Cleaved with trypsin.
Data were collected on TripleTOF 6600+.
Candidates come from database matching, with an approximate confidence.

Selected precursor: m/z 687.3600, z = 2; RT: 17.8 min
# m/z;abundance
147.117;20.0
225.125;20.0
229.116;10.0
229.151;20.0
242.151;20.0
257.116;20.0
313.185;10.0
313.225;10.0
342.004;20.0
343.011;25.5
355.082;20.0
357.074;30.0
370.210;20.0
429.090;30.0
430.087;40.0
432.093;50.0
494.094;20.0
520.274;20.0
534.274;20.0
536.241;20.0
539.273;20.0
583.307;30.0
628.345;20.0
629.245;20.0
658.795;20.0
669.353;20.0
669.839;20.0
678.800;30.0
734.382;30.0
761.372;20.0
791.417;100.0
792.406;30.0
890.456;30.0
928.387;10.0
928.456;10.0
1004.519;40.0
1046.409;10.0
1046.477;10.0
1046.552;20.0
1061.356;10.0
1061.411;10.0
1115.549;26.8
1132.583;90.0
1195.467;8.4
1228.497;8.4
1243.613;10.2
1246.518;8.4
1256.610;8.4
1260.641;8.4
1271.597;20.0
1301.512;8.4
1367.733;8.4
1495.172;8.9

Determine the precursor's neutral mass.
1372.705 Da, where the mass equals 2 times (m/z − 1.00728).

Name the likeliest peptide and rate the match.
LQQNVGSLSGGWK
P(correct): 99%

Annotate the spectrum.
791.417 [y8] | 1132.583 [y11] | 1004.519 [y10] | 734.382 [y7] | 1115.549 [y11-NH3] | 225.125 [b2-NH3] | 242.151 [b2] | 370.210 [b3] | 534.274 [y5] | 1243.613 [y12-NH3] | 1260.641 [y12]

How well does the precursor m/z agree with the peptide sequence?
Theory gives m/z 687.3622; the error is then -3.2 ppm.